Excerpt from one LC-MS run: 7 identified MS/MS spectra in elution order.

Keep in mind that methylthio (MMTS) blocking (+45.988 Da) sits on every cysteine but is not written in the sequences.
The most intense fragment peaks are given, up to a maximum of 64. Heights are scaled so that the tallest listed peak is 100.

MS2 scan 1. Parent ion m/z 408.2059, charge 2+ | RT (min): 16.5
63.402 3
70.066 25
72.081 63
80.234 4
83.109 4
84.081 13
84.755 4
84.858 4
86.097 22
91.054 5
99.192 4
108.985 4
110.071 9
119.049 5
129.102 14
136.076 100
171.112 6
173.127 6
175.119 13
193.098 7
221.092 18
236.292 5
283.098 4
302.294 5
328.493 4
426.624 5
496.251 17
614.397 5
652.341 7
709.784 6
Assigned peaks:
Imm-V	72.081
Imm-Y	136.076
y1	175.119
a2	193.098
b2	221.092
y4	496.251
y6	652.341
Peptide matches:
1. YGVGYTR (95%)

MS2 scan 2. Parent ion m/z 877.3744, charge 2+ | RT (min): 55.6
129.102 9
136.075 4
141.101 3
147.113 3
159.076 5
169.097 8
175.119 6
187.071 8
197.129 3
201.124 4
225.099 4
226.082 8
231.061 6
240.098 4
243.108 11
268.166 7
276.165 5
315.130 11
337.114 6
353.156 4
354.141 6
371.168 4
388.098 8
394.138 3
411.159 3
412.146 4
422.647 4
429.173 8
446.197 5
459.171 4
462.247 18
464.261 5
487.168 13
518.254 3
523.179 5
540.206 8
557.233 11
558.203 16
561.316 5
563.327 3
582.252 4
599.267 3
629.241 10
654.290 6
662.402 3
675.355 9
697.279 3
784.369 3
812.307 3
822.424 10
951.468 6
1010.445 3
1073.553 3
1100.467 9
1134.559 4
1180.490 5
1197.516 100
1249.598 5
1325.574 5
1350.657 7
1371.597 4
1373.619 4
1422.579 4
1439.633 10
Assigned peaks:
a2	159.076
y1	175.119
b2	187.071
int QN	243.108
y2	276.165
b3	315.130
int QNQ	371.168
b4-18	411.159
b4-17	412.146
b4	429.173
y3	462.247
b5-17	540.206
b5	557.233
y4	561.316
y9^2	599.267
b6	654.290
y5	675.355
y6	822.424
y7	951.468
y8	1100.467
y9-17	1180.490
y9	1197.516
y10	1325.574
y11-17	1422.579
y11	1439.633
Peptide matches:
1. GEQNQPCEFNVWTR (99%)

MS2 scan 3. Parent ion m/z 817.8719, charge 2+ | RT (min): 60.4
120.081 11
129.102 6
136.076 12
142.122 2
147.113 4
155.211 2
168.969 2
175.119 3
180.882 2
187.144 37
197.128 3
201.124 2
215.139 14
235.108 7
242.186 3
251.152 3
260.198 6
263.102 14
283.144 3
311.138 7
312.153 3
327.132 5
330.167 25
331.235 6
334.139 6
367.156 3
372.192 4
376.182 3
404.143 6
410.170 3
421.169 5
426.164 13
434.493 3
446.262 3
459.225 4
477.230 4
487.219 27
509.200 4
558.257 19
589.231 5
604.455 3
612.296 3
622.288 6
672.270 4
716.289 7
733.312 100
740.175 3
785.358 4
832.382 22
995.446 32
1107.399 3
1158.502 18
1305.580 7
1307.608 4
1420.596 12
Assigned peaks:
Imm-F	120.081
Imm-Y	136.076
y1	175.119
a2	187.144
b2-18	197.128
b2	215.139
int DF-28	235.108
int DF	263.102
int FY-28	283.144
int FY	311.138
b3-18	312.153
int YY	327.132
b3	330.167
y7^2	367.156
y3-17	404.143
y3	421.169
int DFY	426.164
b4-18	459.225
b4	477.230
int DFYY	589.231
b5-18	622.288
y7-17	716.289
y7	733.312
b6-18	785.358
y8	832.382
y9	995.446
y10	1158.502
y11	1305.580
y12	1420.596
Peptide matches:
1. TIDFYYVPGSAPCR (99%)

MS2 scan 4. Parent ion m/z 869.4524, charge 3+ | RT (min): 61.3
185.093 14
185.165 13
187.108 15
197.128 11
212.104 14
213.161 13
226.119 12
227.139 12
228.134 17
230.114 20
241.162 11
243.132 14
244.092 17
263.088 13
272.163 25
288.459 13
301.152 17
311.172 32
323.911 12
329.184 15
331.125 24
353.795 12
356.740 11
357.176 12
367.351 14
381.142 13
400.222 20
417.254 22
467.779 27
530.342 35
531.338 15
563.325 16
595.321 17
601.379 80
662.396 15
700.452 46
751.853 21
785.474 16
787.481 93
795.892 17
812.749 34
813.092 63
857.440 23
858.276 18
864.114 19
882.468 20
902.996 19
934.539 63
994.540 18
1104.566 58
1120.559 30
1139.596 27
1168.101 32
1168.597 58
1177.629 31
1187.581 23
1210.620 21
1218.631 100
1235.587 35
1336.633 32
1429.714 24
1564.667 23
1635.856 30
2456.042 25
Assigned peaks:
int SV	187.108
int TGA-18	212.104
int LN	228.134
int TGA	230.114
int EL	243.132
int DQ	244.092
b3	272.163
b4-18	311.172
b4	329.184
int SDQ	331.125
int DQL	357.176
b5	400.222
y3	417.254
y8^2	467.779
y4	530.342
y5	601.379
y6	700.452
y7	787.481
y22^3	812.749
y15^2	882.468
y8	934.539
y17-17^2	994.540
y20^2	1139.596
y21^2	1168.101
y21^2 M+1	1168.597
y10	1177.629
b12	1187.581
y22^2	1218.631
b14	1429.714
y14	1635.856
Peptide matches:
1. AVTGASDQLKSELENEFSVALNRK (99%)

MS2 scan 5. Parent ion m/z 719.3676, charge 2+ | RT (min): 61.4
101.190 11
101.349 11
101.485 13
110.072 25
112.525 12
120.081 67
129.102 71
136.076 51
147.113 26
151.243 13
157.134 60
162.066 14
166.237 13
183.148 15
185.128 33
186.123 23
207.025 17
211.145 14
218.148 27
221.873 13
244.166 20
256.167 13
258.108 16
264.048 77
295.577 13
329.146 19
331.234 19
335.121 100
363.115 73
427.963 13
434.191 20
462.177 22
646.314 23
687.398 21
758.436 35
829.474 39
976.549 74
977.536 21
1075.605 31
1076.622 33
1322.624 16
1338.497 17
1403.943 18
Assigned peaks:
Imm-F	120.081
y1-18	129.102
y1	147.113
int LA-28	157.134
int LA	185.128
b2	207.025
y2	218.148
int EQ	258.108
b3	264.048
int AEQ	329.146
y3	331.234
a4	335.121
b4	363.115
b5	462.177
y6	687.398
y7	758.436
y8	829.474
y9	976.549
y10	1075.605
Peptide matches:
1. CGGVVFAAEQVLAK (99%)

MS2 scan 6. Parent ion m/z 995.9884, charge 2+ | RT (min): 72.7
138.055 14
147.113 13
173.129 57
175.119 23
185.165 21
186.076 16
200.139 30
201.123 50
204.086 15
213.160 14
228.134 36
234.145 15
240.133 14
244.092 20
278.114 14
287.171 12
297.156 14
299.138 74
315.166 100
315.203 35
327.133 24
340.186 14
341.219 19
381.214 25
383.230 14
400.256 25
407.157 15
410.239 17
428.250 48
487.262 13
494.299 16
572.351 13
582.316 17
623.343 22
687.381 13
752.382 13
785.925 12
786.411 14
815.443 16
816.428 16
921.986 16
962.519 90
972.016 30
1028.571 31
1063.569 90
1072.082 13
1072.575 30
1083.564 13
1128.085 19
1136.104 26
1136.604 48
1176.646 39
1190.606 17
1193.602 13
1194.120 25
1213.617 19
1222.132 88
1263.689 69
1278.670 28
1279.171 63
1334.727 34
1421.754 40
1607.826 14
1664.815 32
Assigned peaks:
y1	147.113
y2	234.145
int GGE	244.092
int YGG	278.114
a2	299.138
b2	327.133
int PLE	340.186
y3	381.214
int YGGE	407.157
y4	494.299
int PLEEL	582.316
y5	623.343
y6	752.382
y8	962.519
y9	1063.569
y10	1176.646
y11	1263.689
y12	1334.727
y13	1421.754
y15	1607.826
y16	1664.815
Peptide matches:
1. YYGGESASITPLEELFSK (99%)

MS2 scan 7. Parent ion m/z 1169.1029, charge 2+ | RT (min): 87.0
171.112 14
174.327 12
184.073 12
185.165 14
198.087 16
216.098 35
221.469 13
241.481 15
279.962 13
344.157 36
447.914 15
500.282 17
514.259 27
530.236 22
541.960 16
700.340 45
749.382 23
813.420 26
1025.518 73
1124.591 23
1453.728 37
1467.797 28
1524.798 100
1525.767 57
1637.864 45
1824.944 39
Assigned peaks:
b2	171.112
int SQ-18	198.087
int SQ	216.098
int SQQ	344.157
b5	514.259
int SQQW	530.236
b6	700.340
y7	749.382
b7	813.420
y9	1025.518
y10	1124.591
y13	1453.728
y14	1524.798
y15	1637.864
Peptide matches:
1. AVSQQWIADTLVYLETETAAK (90%)

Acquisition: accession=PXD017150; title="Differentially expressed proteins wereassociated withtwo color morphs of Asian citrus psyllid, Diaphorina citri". Taxon: Diaphorina citri. The sample was digested using trypsin. Instrument used: Q Exactive.